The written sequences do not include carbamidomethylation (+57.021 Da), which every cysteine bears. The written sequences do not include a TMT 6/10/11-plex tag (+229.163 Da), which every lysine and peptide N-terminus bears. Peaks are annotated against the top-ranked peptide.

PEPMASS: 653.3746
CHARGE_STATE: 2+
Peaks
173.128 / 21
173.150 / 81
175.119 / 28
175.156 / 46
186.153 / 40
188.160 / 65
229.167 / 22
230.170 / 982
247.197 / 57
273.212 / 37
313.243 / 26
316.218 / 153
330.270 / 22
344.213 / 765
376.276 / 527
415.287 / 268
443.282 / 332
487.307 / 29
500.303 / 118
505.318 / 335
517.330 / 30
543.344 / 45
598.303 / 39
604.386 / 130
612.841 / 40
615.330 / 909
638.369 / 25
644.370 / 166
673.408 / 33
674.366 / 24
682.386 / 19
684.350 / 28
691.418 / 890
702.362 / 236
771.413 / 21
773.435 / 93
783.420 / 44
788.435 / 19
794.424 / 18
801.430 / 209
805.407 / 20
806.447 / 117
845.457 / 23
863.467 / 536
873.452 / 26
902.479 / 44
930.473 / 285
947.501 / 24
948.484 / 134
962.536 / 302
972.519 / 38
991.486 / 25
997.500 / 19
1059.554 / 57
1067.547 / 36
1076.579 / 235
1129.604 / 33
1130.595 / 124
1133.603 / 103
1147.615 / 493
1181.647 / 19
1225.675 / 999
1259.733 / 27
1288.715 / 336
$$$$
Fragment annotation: 376.276 is y1; 505.318 is y2; 604.386 is y3; 691.418 is y4; 806.447 is y5; 863.467 is y6; 962.536 is y7; 344.213 is b1; 443.282 is b2; 500.303 is b3; 615.330 is b4; 702.362 is b5; 801.430 is b6; 930.473 is b7; 487.307 is y2-H2O; 673.408 is y4-H2O; 788.435 is y5-H2O; 845.457 is y6-H2O; 598.303 is b4-NH3; 684.350 is b5-H2O; 783.420 is b6-H2O; 316.218 is a1; 415.287 is a2; 674.366 is a5; 773.435 is a6; 902.479 is a7; 644.370 is p-H2O 2+; 230.170 is intact tag
Best candidate: NVGDSVEK
Confidence in the match: very high, 99%
Modified residues: only the fixed ones
Mass error: +0.4 ppm
Share of listed intensity explained: 69%
Backbone bonds with an ion: 7 of 7
Species: Staphylococcus aureus
Residues whose order the peaks leave open: none

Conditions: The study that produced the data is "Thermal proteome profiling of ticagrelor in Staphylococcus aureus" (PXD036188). Sample origin: Staphylococcus aureus. Recorded for this sample: tmt mix: ticagrelor doses and temperatures (2D thermal proteome profiling). Proteolysis was carried out with trypsin. Note that the instrument was Q Exactive.